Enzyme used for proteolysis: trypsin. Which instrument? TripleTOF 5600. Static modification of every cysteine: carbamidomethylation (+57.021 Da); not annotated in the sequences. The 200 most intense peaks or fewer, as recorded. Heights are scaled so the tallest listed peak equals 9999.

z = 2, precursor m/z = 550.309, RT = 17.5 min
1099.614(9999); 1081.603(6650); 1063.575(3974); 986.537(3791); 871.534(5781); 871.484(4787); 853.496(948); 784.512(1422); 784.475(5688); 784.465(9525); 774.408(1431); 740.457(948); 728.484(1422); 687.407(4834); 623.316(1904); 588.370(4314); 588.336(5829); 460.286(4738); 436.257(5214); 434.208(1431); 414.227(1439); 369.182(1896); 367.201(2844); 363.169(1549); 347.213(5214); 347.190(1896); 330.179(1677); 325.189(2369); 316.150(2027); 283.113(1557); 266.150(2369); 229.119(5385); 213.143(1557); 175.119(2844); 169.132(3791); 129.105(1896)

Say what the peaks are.
175.119 y1
229.119 b2
316.150 b3
325.189 internal-PVQ
330.179 y3-17
436.257 y8^2
460.286 y4
588.336 y5
623.316 b6-17
687.407 y6
784.465 y7
853.496 y8-18
871.484 y8
986.537 y9
1099.614 precursor

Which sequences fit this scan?
LDSPVQLTAR (high)

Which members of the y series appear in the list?
y1, y4, y5, y6, y7, y8 and y9.